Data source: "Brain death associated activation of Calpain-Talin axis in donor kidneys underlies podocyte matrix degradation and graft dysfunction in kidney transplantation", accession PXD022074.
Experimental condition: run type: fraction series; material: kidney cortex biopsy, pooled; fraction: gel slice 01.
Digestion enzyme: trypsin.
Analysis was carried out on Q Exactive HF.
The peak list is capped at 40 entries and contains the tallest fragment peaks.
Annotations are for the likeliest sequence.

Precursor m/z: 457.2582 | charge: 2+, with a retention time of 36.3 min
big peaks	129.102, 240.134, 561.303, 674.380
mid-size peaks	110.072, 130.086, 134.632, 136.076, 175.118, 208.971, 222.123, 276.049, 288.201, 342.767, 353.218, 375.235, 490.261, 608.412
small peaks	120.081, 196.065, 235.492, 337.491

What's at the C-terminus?
Arginine [R].

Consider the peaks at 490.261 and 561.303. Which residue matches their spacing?
The residue matching the gap of 71.042 is alanine (A), residue mass 71.037.

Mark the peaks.
y1 at 175.12 | y2 at 288.20 | y3 at 375.24 | y4 at 490.26 | y5 at 561.30 | y6 at 674.38 | b2 at 240.13 | b3 at 353.22 | b2-H2O at 222.12

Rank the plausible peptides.
[Gln->pyro-Glu]-QKLADSLR, secure

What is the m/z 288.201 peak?
The identity of the m/z 288.201 peak is y2: the last 2 residues (LR), charge 1+.